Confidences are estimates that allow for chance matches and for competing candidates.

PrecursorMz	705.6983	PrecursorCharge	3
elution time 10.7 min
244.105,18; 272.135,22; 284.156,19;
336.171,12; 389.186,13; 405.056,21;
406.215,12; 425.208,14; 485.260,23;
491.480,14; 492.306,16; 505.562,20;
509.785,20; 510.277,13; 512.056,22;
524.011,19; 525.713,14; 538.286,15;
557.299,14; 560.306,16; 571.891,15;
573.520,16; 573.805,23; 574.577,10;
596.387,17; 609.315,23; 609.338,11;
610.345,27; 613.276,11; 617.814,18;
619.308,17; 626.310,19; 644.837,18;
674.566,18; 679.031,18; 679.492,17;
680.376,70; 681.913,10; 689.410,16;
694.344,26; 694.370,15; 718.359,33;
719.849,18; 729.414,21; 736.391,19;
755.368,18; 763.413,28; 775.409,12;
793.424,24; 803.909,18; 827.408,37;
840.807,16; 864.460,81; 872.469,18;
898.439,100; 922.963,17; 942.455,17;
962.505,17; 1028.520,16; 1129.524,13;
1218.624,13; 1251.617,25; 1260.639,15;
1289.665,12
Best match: AEATALHVAPQGAAM(ox)AVSTFR
Confidence: very strong, 99%
Modified residues: oxidation on M15 | Monoisotopic mass: 2114.0579 Da | Explained intensity: 45% | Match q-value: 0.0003 | Precursor neutral mass: 2114.073 Da
What each peak is: y4+ at 510.277, y5+ at 609.338, y6+ at 680.376, y7+ at 827.408, y8+ at 898.439, y12+ at 1251.617, y12++ at 626.310, b6+ at 557.299, b7+ at 694.344, b8+ at 793.424, b9+ at 864.460, b12++ at 573.805, b13++ at 609.315, b14++ at 644.837, b15++ at 718.359, y3-NH3+ at 406.215, y7-CH4SO+ at 763.413, y10-CH4SO+ at 962.505, b8-H2O+ at 775.409, int. AM(ox)AV at 389.186

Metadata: The digest was prepared with trypsin.